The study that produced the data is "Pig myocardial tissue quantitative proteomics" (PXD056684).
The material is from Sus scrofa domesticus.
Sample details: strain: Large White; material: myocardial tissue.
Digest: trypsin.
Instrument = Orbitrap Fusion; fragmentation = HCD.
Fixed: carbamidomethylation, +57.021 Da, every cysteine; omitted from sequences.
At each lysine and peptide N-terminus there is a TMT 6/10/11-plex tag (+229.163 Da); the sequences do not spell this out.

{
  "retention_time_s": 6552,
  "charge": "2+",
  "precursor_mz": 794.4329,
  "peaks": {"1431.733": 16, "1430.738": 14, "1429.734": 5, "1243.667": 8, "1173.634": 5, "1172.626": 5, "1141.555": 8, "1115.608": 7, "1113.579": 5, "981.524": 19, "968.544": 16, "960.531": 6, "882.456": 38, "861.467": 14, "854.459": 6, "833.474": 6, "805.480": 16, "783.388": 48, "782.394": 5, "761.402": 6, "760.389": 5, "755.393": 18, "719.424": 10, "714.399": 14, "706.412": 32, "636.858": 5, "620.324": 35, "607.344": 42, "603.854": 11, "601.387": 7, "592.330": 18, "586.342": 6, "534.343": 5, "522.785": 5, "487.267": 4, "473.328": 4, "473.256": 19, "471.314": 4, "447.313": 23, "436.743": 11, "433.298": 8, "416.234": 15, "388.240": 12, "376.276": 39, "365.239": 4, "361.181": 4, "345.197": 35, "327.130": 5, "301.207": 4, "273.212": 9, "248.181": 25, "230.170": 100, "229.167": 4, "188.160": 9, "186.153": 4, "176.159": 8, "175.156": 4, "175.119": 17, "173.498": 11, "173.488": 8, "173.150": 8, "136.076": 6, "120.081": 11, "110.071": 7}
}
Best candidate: DAGFYVVCAK
Confidence: firm
Modifications: only the fixed ones
Molecular formula: C67[13C]8H116N14[15N]2O19S
Calculated mass: 1586.8532 Da
Precursor error: -1.3 ppm
Explained intensity: 65%
Observed mass: 1586.851 Da
Stretches of unproven order: none
Identified fragments: 230.17: cleaved tag, 783.39: b5, 607.34: y3, 376.28: y1, 882.46: b6, 345.20: b1, 620.32: b4, 706.41: y4, 447.31: y2, 981.52: b7, 473.26: b3, 592.33: a4, 755.39: a5, 968.54: y6, 805.48: y5, 416.23: b2, 388.24: a2, 120.08: immonium F, 1141.56: b8, 1243.67: y9, 1115.61: y7, 136.08: immonium Y, 854.46: a6, 1173.63: y8+i, 1172.63: y8